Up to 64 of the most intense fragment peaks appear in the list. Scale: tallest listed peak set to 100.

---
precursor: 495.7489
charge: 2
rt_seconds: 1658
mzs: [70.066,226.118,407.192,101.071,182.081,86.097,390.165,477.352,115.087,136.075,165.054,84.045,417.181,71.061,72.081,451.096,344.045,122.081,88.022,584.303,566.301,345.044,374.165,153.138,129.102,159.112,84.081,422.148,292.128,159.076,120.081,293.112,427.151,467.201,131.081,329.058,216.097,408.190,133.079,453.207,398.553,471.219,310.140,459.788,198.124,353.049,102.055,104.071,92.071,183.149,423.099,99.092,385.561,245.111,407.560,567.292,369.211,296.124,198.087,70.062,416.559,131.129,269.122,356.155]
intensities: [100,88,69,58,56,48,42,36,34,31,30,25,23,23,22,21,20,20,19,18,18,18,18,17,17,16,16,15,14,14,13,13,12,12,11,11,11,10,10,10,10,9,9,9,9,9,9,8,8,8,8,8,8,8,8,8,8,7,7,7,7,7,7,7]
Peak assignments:
ion	m/z
y1	182.08
y2	310.14
y3	407.19
b2	159.08
b4	374.17
b5	471.22
b6	584.30
y2-H2O	292.13
y2-NH3	293.11
y3-NH3	390.17
b3-H2O	269.12
b4-H2O	356.16
b5-H2O	453.21
a2	131.08
immonium P	70.07
immonium Q-NH3	84.05
immonium L/I	86.10
immonium Q	101.07
immonium Y	136.08
Assignment: ASQSPLPQY (0.99)
PTMs: none
Explained intensity: 45%
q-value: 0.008
Source protein: YEATS domain-containing protein 2 (YEATS2, Q9ULM3)
Residues: 607-615
Neutral mass: 989.483 Da
Order not shown by the fragments: A1-S2, Q3-S4

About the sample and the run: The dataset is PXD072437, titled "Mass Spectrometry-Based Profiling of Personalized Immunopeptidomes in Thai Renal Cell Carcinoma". Sample organism: Homo sapiens. Immunopeptidomes of renal cell carcinoma tumours from 13 patients were profiled to find tumour-specific HLA class I ligands and neoantigens. Patient exome sequencing gave personalised protein databases. Peptides were identified by database search and de novo sequencing, and each tumour's peptides were fractionated and run as a fraction series. Conditions of this sample: material: kidney tumour tissue; clinical group: renal cell carcinoma; extract: HLA class I immunopeptides (W6/32 immunoprecipitation); fraction: 1. Note that the peptides were measured with no protease digestion. The mass spectrometer was Q Exactive HF.